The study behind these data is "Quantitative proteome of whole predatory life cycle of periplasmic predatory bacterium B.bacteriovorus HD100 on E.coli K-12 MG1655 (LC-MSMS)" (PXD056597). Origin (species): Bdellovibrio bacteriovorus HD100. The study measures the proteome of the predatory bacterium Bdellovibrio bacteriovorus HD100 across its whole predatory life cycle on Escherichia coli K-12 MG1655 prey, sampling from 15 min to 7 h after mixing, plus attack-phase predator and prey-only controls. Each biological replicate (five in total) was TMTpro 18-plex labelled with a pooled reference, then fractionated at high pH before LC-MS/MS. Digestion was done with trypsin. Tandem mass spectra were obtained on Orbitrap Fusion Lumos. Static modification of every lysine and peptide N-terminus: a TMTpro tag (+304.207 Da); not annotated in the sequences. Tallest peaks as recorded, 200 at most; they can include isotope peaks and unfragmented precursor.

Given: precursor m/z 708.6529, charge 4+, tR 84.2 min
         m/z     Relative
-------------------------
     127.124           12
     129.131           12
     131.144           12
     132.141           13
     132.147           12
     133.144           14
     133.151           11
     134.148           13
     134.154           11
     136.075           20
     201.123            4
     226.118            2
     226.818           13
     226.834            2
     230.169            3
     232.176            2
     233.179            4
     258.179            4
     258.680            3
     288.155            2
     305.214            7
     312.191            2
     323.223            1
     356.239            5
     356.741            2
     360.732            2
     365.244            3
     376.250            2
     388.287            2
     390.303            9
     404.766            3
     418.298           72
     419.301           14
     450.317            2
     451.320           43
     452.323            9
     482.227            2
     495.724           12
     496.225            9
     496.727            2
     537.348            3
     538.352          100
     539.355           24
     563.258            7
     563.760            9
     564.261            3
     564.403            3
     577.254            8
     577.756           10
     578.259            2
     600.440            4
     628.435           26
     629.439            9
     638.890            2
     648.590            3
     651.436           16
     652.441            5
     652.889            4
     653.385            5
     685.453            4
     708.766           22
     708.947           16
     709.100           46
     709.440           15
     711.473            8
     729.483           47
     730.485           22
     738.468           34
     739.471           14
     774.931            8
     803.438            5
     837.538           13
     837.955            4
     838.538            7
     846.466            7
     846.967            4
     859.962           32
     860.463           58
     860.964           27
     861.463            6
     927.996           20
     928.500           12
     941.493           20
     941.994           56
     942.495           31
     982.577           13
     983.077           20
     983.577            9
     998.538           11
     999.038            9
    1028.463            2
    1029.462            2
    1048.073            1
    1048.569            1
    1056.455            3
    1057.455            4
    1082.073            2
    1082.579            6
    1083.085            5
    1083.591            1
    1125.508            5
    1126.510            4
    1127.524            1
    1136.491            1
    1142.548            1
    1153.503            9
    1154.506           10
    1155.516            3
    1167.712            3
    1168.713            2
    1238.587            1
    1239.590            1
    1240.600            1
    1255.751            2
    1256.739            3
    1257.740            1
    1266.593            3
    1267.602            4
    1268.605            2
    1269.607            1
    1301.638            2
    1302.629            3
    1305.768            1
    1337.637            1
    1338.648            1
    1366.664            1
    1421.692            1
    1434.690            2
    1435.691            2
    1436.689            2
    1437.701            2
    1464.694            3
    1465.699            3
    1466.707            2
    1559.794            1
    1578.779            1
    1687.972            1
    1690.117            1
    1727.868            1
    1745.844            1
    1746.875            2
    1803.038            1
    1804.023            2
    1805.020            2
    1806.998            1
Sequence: LPITPPPFHNEGNYIVSLSK [0.99]
Mods: only the fixed ones | Theoretical neutral mass: 2830.5878 Da | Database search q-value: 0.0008 | Protein's organism: Bdellovibrio bacteriovorus | Order not fixed by the main ion series: P2-I3, P5-F8, N10-N13
Assigned peaks: 538.352: y2, 418.298: b1, 860.463: b13^2 isotope, 729.483: b4, 451.320: y1, 738.468: y4, 859.962: b13^2, 860.964: b13^2 2nd isotope, 628.435: b3, 539.355: y2 isotope, 730.485: b4 isotope, 941.493: b14^2, 136.075: imm. Y, 651.436: y3, 739.471: y4 isotope, 419.301: b1 isotope, 133.144: reporter, 837.538: y5, 134.148: reporter, 132.141: reporter, 132.147: reporter, 131.144: reporter, 127.124: reporter, 129.131: reporter, 133.151: reporter, 134.154: reporter, 629.439: b3 isotope, 390.303: a1, 452.323: y1 isotope, 711.473: b4-H2O, 838.538: y5 isotope, 305.214: tag ion, 1082.579: b17-NH3^2, 861.463: b13^2 3rd isotope, 652.441: y3 isotope, 1083.085: b17-NH3^2 isotope, 653.385: b9^2 isotope, 600.440: a3, 201.123: internal-SL, 652.889: b9^2, 1167.712: b8, 1168.713: b8 isotope, 360.732: y4-H2O^2, 1082.073: b17-H2O^2, 312.191: internal-PIT, 288.155: internal-SLS, 1083.591: b17-NH3^2 2nd isotope